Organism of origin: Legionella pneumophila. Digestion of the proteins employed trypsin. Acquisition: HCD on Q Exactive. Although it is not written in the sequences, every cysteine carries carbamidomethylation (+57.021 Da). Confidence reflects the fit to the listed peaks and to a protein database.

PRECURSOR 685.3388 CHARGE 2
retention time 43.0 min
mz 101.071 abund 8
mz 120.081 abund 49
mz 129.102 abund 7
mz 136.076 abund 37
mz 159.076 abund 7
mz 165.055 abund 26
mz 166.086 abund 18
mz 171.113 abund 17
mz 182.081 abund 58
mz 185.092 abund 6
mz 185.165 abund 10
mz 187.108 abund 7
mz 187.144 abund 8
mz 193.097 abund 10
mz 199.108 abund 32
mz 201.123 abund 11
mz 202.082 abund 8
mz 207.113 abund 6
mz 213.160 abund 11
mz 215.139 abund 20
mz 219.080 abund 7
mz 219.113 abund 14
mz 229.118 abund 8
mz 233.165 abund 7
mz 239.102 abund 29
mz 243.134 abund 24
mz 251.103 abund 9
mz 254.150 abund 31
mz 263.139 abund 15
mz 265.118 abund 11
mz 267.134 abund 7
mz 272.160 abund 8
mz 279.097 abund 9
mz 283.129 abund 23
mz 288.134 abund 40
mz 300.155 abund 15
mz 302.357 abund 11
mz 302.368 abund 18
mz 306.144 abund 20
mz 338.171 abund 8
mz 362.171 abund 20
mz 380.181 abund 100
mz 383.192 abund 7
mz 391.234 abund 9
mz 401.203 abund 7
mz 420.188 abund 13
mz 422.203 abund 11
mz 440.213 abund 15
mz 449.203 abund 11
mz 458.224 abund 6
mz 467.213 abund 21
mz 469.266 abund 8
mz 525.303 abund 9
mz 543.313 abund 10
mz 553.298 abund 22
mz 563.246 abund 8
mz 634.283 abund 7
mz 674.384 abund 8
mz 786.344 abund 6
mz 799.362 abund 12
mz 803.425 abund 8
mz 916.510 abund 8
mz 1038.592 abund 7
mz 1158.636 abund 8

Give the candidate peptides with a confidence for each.
GTLEGIFANSPTY [high]

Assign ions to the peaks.
120.08	Imm-F
136.08	Imm-Y
159.08	b(2)
171.11	internal GI
182.08	y(1)
185.09	internal SP
187.14	internal TL-CO
199.11	internal PT
202.08	internal NS
215.14	internal TL
219.11	internal FA
243.13	internal LE
254.15	b(3)-H2O
265.12	y(2)-H2O
272.16	b(3)
283.13	y(2)
300.16	internal LEG
362.17	y(3)-H2O
380.18	y(3)
383.19	b(4)-H2O
401.20	b(4)
420.19	internal FANS
440.21	b(5)-H2O
449.20	y(4)-H2O
458.22	b(5)
467.21	y(4)
553.30	b(6)-H2O
563.25	y(5)-H2O
634.28	y(6)-H2O
799.36	y(7)

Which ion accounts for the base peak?
That peak, m/z 380.181, is y(3): the last 3 residues (PTY), charge 1+.

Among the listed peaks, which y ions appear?
y1, y2, y3, y4 and y7.

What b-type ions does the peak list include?
b2, b3, b4 and b5.